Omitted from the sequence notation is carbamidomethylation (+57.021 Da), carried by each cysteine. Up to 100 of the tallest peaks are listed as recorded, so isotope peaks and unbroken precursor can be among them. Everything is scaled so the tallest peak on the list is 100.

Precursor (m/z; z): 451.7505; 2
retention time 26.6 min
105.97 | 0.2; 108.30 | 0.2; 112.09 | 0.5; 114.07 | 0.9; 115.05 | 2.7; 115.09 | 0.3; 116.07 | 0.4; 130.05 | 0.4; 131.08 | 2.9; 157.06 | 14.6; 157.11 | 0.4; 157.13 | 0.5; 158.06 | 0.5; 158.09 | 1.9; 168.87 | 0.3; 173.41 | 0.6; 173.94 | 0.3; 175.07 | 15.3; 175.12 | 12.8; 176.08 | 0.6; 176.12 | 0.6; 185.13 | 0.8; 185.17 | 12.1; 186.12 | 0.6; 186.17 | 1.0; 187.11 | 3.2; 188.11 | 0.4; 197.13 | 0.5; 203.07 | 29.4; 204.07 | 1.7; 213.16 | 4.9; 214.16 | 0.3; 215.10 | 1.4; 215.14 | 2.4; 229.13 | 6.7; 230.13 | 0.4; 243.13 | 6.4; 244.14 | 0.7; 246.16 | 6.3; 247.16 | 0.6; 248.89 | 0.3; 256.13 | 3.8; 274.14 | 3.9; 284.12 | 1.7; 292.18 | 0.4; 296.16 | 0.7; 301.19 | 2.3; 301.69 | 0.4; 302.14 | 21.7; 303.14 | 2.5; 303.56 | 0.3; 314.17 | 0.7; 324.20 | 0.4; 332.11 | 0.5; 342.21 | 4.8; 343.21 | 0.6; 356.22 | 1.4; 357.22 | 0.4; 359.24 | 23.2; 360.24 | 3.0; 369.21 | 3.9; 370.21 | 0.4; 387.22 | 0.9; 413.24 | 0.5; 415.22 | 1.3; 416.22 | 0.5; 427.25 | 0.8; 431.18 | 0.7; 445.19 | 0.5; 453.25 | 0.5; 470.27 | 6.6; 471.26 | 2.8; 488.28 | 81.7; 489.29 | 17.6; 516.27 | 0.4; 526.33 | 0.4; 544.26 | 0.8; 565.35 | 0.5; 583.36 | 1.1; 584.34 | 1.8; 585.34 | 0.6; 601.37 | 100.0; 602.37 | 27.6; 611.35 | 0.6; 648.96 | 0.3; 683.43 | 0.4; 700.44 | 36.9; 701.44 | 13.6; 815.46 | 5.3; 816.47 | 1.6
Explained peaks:
| m/z | ion |
|---|---|
| 112.09 | imm(R-NH3) |
| 157.11 | y1-H2O |
| 157.13 | int IA-CO |
| 158.09 | y1-NH3 |
| 175.07 | a2 |
| 175.12 | y1 |
| 176.08 | a2 iso1 |
| 176.12 | y1 iso1 |
| 185.13 | int IA |
| 185.17 | int VI-CO |
| 186.17 | int VI-CO iso1 |
| 187.11 | int DV-CO |
| 188.11 | int DV-CO iso1 |
| 203.07 | b2 |
| 204.07 | b2 iso1 |
| 213.16 | int VI |
| 214.16 | int VI iso1 |
| 215.10 | int DV |
| 215.14 | int IE-CO |
| 229.13 | y2-NH3 |
| 230.13 | y2-NH3 iso1 |
| 243.13 | int IE |
| 244.14 | int IE iso1 |
| 246.16 | y2 |
| 247.16 | y2 iso1 |
| 274.14 | a3 |
| 284.12 | b3-H2O |
| 292.18 | y5-H2O++ |
| 296.16 | int EIA-H2O |
| 301.19 | y5++ |
| 301.69 | y5++ iso1 |
| 302.14 | b3 |
| 303.14 | b3 iso1 |
| 314.17 | int EIA |
| 356.22 | int IEI |
| 357.22 | int IEI iso1 |
| 359.24 | y3 |
| 360.24 | y3 iso1 |
| 387.22 | a4 |
| 415.22 | b4 |
| 416.22 | b4 iso1 |
| 427.25 | int IEIA |
| 470.27 | y4-H2O |
| 488.28 | y4 |
| 489.29 | y4 iso1 |
| 516.27 | a5 |
| 544.26 | b5 |
| 583.36 | y5-H2O |
| 584.34 | y5-NH3 |
| 601.37 | y5 |
| 602.37 | y5 iso1 |
| 700.44 | y6 |
| 701.44 | y6 iso1 |
| 815.46 | y7 |
| 816.47 | y7 iso1 |
Sequences that fit:
1. SDVIEIAR (secure, 99%)
PTMs: none
Formula: C38H67N11O14
Intensity explained: 91%
Source protein: Putative dihydroneopterin aldolase (folB, A0A0D8FUL9)
Position in protein: 2-9
Measured neutral mass: 901.486 Da

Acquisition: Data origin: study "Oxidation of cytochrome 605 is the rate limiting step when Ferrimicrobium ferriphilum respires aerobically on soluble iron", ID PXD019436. The material is from Ferrimicrobium acidiphilum DSM 19497. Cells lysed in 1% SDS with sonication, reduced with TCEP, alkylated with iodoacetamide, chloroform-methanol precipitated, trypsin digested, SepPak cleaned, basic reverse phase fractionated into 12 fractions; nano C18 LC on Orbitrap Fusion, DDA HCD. Conditions of this sample: strain: DSM 19497; material: cells. The protease used was trypsin. Spectra were acquired by HCD fragmentation; the instrument was Orbitrap Fusion.